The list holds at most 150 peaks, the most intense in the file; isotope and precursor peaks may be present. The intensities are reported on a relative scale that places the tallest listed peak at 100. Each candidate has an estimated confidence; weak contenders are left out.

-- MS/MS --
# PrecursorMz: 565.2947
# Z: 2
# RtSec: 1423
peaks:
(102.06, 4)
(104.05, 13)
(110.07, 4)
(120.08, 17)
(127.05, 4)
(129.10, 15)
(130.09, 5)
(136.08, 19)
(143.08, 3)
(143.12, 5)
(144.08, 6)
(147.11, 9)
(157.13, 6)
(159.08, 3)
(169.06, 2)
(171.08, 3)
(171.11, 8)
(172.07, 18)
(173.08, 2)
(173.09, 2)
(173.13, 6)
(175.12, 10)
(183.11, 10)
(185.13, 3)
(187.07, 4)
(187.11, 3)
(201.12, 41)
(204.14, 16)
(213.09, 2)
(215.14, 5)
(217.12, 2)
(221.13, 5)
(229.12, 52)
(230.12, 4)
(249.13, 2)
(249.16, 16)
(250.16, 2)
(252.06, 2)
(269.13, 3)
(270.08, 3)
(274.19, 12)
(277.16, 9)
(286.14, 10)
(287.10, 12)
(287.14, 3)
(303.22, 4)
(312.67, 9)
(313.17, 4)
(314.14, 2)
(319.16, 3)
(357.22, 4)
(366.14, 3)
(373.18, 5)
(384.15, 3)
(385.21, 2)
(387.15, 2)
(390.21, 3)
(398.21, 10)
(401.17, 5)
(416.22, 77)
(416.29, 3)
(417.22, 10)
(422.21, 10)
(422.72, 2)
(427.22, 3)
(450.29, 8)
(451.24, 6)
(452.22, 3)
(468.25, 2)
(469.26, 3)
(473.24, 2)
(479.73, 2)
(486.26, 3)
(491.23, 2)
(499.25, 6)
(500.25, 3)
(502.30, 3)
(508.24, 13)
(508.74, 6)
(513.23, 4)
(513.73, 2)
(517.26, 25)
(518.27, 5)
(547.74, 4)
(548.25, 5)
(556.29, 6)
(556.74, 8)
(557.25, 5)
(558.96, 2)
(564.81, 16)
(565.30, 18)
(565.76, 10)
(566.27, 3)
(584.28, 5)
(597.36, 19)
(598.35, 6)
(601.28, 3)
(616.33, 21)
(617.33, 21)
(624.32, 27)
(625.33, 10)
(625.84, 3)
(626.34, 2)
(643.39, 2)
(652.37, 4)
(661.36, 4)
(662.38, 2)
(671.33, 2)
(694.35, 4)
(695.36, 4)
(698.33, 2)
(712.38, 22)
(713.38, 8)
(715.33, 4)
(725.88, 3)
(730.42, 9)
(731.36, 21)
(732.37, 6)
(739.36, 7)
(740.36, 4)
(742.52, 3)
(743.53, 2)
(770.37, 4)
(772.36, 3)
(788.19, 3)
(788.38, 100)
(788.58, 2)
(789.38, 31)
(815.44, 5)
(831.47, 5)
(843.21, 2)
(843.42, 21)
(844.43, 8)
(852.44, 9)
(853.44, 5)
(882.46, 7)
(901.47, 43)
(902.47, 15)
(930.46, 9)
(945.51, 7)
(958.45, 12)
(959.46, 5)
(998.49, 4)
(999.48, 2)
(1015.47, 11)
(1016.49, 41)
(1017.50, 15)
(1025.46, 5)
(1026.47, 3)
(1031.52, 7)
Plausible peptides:
* IDIGDVTPDGK | very high
Mods: none; Elemental formula: C48H80N12O19; Calculated monoisotopic mass: 1128.5663 Da; Precursor mass error: +7.6 ppm; Intensity explained: 47%; Cleavages seen: 10 of 10
Peak assignments:
129.10 → y1-H2O
130.09 → y1-NH3
143.12 → int. IG-CO
147.11 → y1
171.11 → int. IG
187.11 → y2-NH3
201.12 → a2
204.14 → y2
213.09 → int. PD
229.12 → b2
230.12 → b2+i
286.14 → int. DIG
314.14 → int. TPD
319.16 → y3
373.18 → int. GDVT
385.21 → int. IGDV
398.21 → y4-H2O
401.17 → int. DIGD
416.22 → y4
417.22 → y4+i
451.24 → y9^2
499.25 → y5-H2O
517.26 → y5
518.27 → y5+i
556.29 → p-H2O^2
616.33 → y6
731.36 → y7
732.37 → y7+i
770.37 → y8-H2O
788.38 → y8
789.38 → y8+i
901.47 → y9
902.47 → y9+i
998.49 → y10-H2O
999.48 → y10-NH3
1016.49 → y10
1017.50 → y10+i
Likely interfering peptide: NGDMDFFRK, charge 2, m/z 565.26; its peaks: b2 172.07, b3 287.10, y2 303.22, y3 450.29, y4 597.36, y5 712.38, y6 843.42, y7 958.45, y8 1015.47

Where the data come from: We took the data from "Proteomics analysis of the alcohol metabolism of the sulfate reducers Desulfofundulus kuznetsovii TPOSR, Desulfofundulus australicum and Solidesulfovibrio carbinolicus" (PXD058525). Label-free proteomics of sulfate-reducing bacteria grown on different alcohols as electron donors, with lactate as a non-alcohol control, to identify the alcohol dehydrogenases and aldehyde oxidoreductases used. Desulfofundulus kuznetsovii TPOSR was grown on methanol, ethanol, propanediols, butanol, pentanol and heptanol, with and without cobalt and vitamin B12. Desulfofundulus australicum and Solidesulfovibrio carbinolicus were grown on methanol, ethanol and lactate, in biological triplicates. Recorded for this sample: material: cells; genotype: wild type; treatment: electron donor: methanol; dose: 20 mM; medium: sulfate basal medium with cobalt and vitamin B12; time: mid-exponential phase. Enzyme used for proteolysis: trypsin. Mass spectrometer Orbitrap Exploris 480, fragmentation HCD.